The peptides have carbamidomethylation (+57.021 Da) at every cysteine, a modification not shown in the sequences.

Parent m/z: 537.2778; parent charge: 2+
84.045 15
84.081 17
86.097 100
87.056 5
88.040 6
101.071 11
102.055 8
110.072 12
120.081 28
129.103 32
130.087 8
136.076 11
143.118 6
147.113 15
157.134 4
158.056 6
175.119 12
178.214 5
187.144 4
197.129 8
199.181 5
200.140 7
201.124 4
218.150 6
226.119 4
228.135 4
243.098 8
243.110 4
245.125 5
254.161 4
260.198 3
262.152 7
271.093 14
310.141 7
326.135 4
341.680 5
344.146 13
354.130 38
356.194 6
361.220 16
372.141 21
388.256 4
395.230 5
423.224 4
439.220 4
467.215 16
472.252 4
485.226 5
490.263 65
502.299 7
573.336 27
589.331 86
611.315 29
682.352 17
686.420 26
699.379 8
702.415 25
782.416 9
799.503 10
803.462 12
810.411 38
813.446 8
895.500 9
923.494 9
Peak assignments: 84.045 (Imm-Q-NH3); 84.081 (Imm-K-NH3); 86.097 (Imm-L/I); 87.056 (Imm-N); 101.071 (Imm-Q); 129.103 (y1-H2O); 130.087 (y1-NH3); 147.113 (y1); 356.194 (int(IQN)); 502.299 (y4); 589.331 (y5); 702.415 (y6); 813.446 (y7-NH3)
Candidate peptides:
1. [Acetyl]-NSQLSIQNK - 90%
Calculated monoisotopic mass: 1072.5513 Da; Intensity explained: 36%; Bond coverage: 4 of 8; Neutral mass: 1072.541 Da

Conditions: The sample originates from Borreliella burgdorferi. Experimental condition: run type: fraction series; strain: B31-5A4; extract: total proteome, high pH reversed-phase fractionation; fraction: fraction 8.